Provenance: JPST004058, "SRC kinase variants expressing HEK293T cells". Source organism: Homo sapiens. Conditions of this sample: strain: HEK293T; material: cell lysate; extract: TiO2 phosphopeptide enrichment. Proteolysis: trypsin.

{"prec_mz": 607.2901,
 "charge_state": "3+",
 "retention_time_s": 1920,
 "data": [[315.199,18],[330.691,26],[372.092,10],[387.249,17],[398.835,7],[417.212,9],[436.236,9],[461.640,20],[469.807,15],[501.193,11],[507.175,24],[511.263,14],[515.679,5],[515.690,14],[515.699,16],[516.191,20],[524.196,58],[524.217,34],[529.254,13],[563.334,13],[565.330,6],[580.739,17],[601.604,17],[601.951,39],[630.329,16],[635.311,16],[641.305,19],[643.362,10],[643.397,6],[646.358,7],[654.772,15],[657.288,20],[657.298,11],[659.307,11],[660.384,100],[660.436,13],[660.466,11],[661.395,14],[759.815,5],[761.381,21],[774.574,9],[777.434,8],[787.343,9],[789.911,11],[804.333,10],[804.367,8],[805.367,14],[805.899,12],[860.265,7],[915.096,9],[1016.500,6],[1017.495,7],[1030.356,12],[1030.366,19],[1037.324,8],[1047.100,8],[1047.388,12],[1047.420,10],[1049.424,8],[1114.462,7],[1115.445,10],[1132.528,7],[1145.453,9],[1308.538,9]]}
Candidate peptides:
1) QRDQEFY[Phospho]IPYRPK, 90%
Modified residues: phosphorylation on Y7
Chemical formula: C80H119N22O25P
Theoretical neutral mass: 1818.8454 Da
Precursor mass error: +1.7 ppm
Share of listed intensity explained: 34%
From protein: ATP-dependent RNA helicase DDX54 (DDX54, Q8TDD1)
Residues: 675-687
Species: Homo sapiens
Measured neutral mass: 1818.848 Da
Stretches of unproven order: Q1-E5, Y10-K13
Assignments:
m/z 330.69: y5++
m/z 515.69: b7-NH3++
m/z 524.20: b7++
m/z 563.33: y4
m/z 580.74: b8++
m/z 601.60: prec-NH3+++
m/z 643.36: y5-NH3
m/z 657.30: b5
m/z 660.38: y5
m/z 787.34: b6-NH3
m/z 804.37: b6
m/z 1016.50: y7
m/z 1030.37: b7-NH3
m/z 1047.39: b7